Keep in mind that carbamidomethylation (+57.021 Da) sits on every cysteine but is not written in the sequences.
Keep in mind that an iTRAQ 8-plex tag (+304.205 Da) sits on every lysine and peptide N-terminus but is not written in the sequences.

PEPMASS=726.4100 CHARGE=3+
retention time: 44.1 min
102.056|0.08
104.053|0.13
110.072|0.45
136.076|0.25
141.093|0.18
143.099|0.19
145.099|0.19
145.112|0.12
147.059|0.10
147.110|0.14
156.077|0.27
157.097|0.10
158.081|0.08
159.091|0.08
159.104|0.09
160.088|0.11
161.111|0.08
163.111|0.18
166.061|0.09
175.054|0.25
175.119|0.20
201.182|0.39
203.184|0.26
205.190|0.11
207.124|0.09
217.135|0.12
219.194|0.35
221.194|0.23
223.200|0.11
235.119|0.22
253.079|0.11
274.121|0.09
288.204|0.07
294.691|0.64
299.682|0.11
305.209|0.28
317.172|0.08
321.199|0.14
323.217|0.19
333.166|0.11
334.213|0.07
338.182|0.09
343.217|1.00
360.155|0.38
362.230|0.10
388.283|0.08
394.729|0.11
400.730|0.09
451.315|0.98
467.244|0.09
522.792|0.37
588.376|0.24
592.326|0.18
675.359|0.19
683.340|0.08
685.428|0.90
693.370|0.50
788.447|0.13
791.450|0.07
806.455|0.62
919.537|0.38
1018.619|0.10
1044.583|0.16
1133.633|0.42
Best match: GTETIIVDPFDPHK, firm, 99%
Formula: C85[13C]14H157N23[15N]2O29; Error: +4.2 ppm; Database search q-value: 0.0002; Protein match: E3 ubiquitin-protein ligase CBL (C7M84_023712, A0A423U340); Protein positions: 411-424; Species: Penaeus vannamei; Observed mass: 2176.208 Da; Order not fixed by the main ion series: T2-E3, P9-F10
Ion assignments:
102.056  imm. E
110.072  imm. H
207.124  int PH-CO
235.119  int PH
294.691  y2++
343.217  y3++
360.155  int DPF
362.230  b1
400.730  y4++
451.315  y1
522.792  y6++
588.376  y2
592.326  b3
675.359  b4-H2O
685.428  y3
693.370  b4
788.447  b5-H2O
806.455  b5
919.537  b6
1018.619  b7
1044.583  y6
1133.633  b8

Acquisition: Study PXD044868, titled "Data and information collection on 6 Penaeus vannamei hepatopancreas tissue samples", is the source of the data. This sample is of Penaeus vannamei origin. Experimental condition: material: hepatopancreas; treatment: white spot syndrome virus infection; time: 12 h post infection. enzyme=trypsin. Instrument | Q Exactive HF.